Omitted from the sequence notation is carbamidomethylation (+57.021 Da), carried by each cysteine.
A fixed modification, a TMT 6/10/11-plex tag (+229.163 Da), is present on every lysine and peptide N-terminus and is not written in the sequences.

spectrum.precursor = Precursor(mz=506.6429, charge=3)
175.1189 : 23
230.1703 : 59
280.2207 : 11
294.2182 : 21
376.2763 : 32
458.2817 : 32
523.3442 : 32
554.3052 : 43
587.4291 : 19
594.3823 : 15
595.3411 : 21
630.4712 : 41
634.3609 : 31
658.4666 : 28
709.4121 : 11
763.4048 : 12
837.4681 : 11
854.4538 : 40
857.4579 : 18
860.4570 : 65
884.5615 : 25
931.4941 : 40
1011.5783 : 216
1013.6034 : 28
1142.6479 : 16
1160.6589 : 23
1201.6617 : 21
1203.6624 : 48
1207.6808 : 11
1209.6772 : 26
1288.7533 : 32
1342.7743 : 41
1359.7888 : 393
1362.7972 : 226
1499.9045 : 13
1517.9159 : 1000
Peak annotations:
  376.2763 y1 +K
  634.3609 y3 +EE
  763.4048 y4 +E
  860.4570 y5 +P
  931.4941 y6 +A
  587.4291 b1 +K
  294.2182 b1++
  658.4666 b2 +A
  884.5615 b4 +PE
  1013.6034 b5 +E
  1142.6479 b6 +E
  630.4712 a2
  1517.9159 parent
  230.1703 cleaved tag
Possible identities:
1. KAPEEEK - 90%
Chemical formula: C59[13C]12H119N12[15N]3O20
Calculated monoisotopic mass: 1516.9069 Da
Precursor error: -0.0 ppm
Backbone bonds with an ion: 6 of 6
Protein match: Integrin-linked kinase-associated serine/threonine phosphatase 2C (Ilkap, Q8R0F6)
Order taken from the database: none

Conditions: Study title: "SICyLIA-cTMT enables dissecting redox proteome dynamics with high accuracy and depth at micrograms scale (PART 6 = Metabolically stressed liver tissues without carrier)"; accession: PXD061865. Derived from Mus musculus. This study develops SICyLIA-TMT, which labels reduced and reversibly oxidized cysteines with light and heavy iodoacetamide and multiplexes samples with TMT, to quantify cysteine oxidation and protein levels together. This part measures liver tissue from leptin-deficient obese ob/ob mice and lean wild-type mice without a carrier channel, with all samples mixed in one TMT set. Recorded for this sample: strain: C57BL/6J background; material: liver; tmt channels: wild type and ob/ob mouse livers. Protein cleavage by trypsin. Recorded on Orbitrap Fusion Lumos. Fragment peaks have been charge-reduced to 1+ wherever their charge could be determined.